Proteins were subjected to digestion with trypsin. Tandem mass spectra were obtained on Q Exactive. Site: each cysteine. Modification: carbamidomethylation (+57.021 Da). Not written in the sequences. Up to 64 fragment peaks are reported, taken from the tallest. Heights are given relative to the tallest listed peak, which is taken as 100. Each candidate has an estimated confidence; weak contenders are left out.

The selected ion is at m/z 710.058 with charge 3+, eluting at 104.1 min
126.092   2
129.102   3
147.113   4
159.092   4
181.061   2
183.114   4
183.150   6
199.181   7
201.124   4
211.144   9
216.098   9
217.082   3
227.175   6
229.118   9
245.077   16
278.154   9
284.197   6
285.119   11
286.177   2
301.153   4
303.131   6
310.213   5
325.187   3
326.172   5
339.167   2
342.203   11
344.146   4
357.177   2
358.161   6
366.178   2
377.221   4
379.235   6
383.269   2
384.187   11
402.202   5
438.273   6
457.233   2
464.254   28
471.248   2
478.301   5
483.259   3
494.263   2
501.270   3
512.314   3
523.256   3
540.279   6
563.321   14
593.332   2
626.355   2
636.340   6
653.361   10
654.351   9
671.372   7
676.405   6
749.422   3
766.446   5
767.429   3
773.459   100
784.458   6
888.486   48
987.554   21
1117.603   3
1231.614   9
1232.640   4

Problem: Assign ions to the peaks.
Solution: 147.113 is y1, 278.154 is y2, 377.221 is y3, 464.254 is y4, 563.321 is y5, 676.405 is y6, 773.459 is y7, 888.486 is y8, 987.554 is y9, 1231.614 is y11, 216.098 is b2, 303.131 is b3, 402.202 is b4, 501.270 is b5, 671.372 is b7, 784.458 is b8, 129.102 is y1-H2O, 285.119 is b3-H2O, 384.187 is b4-H2O, 483.259 is b5-H2O, 540.279 is b6-H2O, 653.361 is b7-H2O, 654.351 is b7-NH3, 766.446 is b8-H2O, 767.429 is b8-NH3, 183.150 is internal PL-CO, 199.181 is internal IL-CO, 201.124 is internal LD-CO, 211.144 is internal PL, 217.082 is internal DE-CO, 227.175 is internal IL, 229.118 is internal LD, 245.077 is internal DE, 284.197 is internal GIL, 286.177 is internal SVV, 301.153 is internal NSV, 310.213 is internal PLV, 326.172 is internal DPL, 342.203 is internal LLD, 344.146 is internal DEV, 358.161 is internal LDE, 457.233 is internal LDEV, 471.248 is internal LLDE

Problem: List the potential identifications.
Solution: TNSVVGILLDEVDPLVSVMK, 0.99

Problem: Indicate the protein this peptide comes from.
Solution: 26S proteasome regulatory subunit 4 homolog (PF3D7_1008400, Q8IJW0), residues 164 to 183.